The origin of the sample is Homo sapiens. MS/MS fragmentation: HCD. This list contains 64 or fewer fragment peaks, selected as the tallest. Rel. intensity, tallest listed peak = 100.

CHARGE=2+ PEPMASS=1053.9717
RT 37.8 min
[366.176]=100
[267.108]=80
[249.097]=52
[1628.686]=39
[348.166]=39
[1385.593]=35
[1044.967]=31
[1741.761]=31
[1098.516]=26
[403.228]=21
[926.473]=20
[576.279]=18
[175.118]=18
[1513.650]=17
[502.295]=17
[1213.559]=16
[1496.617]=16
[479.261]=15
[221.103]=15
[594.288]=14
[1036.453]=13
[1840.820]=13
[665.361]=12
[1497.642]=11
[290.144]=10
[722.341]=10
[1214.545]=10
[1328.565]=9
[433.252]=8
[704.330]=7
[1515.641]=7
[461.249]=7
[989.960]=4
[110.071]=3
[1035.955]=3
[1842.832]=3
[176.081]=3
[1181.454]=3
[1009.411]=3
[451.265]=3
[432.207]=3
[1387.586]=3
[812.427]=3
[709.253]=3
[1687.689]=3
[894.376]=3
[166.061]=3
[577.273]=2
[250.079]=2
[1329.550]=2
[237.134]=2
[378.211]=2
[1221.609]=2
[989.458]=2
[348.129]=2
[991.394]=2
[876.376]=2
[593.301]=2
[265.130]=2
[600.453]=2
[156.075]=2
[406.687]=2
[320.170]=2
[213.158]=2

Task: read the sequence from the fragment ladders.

From precursor m/z 1053.9717 and charge 2+, the neutral mass comes to 2105.929 Da.

Reading the y ions from the C-terminus, with water plus a proton (19.018) as the start:
y1 175.118: +156.100 = R
y2 290.144: +115.026 = D
y3 403.228: +113.084 = L/I
y4 502.295: +99.067 = V
y5 665.361: +163.066 = Y
y6 812.427: +147.066 = F
y7 926.473: +114.046 = N
y9 1098.516: +172.043 = possibly D + G
y10 1213.559: +115.043 = D
y12 1385.593: +172.034 = possibly D + G
y13 1513.650: +128.057 = Q
y14 1628.686: +115.036 = D
y15 1741.761: +113.075 = L/I
y16 1840.820: +99.059 = V
Last y ion to MH+: 266.12 = possibly E + H

b-ion ladder, read starting at the N-terminus, from a single proton (1.007):
b2 267.108: +266.101 = possibly E + H
b3 366.176: +99.068 = V
b4 479.261: +113.085 = L/I
b5 594.288: +115.027 = D
b6 722.341: +128.053 = Q
b ion 1009.411: +287.070 = an unresolved gap
b ion 1181.454: +172.043 = possibly D + G

Putting the steps together: [gap 266.101]VLDQ[gap 172.034]D[gap 172.043]NFYVLDR. This is not a full sequence. I and L are not distinguished.

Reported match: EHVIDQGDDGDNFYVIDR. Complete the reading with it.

- EH: calculated 266.102, observed 266.101
- GD: calculated 172.048, observed 172.034
- GD: calculated 172.048, observed 172.043
The peptide's calculated mass is 2105.929 Da.

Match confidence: 99%
Fragment annotation:
| m/z | ion |
|---|---|
| 110.071 | Imm-H |
| 175.118 | y1 |
| 213.158 | internal VI |
| 237.134 | internal HV |
| 249.097 | b2-H2O |
| 267.108 | b2 |
| 290.144 | y2 |
| 348.166 | b3-H2O |
| 366.176 | b3 |
| 403.228 | y3 |
| 451.265 | a4 |
| 461.249 | b4-H2O |
| 479.261 | b4 |
| 502.295 | y4 |
| 576.279 | b5-H2O |
| 594.288 | b5 |
| 665.361 | y5 |
| 704.330 | b6-H2O |
| 722.341 | b6 |
| 812.427 | y6 |
| 876.376 | b8-H2O |
| 926.473 | y7 |
| 989.458 | y17^2 |
| 989.960 | y17^2 isotope |
| 991.394 | b9-H2O |
| 1009.411 | b9 |
| 1044.967 | prec-H2O^2 |
| 1098.516 | y9 |
| 1181.454 | b11 |
| 1213.559 | y10 |
| 1328.565 | y11 |
| 1385.593 | y12 |
| 1496.617 | y13-NH3 |
| 1513.650 | y13 |
| 1628.686 | y14 |
| 1687.689 | b15-NH3 |
| 1741.761 | y15 |
| 1840.820 | y16 |